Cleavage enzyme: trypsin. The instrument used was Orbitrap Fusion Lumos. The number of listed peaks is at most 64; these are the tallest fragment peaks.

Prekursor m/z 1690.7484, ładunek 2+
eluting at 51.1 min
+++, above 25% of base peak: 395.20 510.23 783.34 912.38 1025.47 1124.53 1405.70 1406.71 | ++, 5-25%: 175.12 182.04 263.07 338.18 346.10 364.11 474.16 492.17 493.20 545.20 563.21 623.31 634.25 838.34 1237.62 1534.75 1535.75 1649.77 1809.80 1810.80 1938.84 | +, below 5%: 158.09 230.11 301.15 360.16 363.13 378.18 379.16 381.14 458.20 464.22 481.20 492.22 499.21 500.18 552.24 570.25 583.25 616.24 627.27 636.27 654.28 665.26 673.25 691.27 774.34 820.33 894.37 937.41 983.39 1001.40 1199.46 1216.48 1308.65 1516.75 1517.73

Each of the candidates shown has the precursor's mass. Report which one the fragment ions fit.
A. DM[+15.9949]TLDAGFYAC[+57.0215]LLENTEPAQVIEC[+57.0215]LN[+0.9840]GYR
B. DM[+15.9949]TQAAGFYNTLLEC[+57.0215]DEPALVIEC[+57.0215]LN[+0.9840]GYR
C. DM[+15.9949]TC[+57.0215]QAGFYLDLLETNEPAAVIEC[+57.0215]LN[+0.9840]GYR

DM[+15.9949]TQAAGFYNTLLEC[+57.0215]DEPALVIEC[+57.0215]LN[+0.9840]GYR, choice B.

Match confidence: 0.99
Peak assignments: 395.20 = y3 | 1025.47 = y8 | 510.23 = y4 | 1406.71 = y12+i | 1405.70 = y12 | 912.38 = y7 | 783.34 = y6 | 1124.53 = y9 | 175.12 = y1 | 563.21 = b5 | 1535.75 = y13+i | 263.07 = b2 | 1237.62 = y10 | 1534.75 = y13 | 1810.80 = y15+i | 623.31 = y5 | 838.34 = b8 | 1809.80 = y15 | 474.16 = b4-H2O | 545.20 = b5-H2O | 338.18 = y2 | 1649.77 = y14 | 1938.84 = y16 | 634.25 = b6 | 493.20 = y4-NH3 | 346.10 = b3-H2O | 492.17 = b4 | 364.11 = b3 | 616.24 = b6-H2O | 1308.65 = y11 | 499.21 = b5-CH4SO | 1001.40 = b9 | 820.33 = b8-H2O | 492.22 = y4-H2O | 1517.73 = y13-NH3 | 673.25 = b7-H2O | 691.27 = b7 | 301.15 = TQA internal | 570.25 = b6-CH4SO | 894.37 = y7-H2O | 774.34 = b8-CH4SO | 158.09 = y1-NH3 | 983.39 = b9-H2O | 378.18 = y3-NH3 | 230.11 = TQ internal | 1199.46 = b11-NH3 | 1516.75 = y13-H2O | 627.27 = b7-CH4SO | 1216.48 = b11 | 379.16 = YNT internal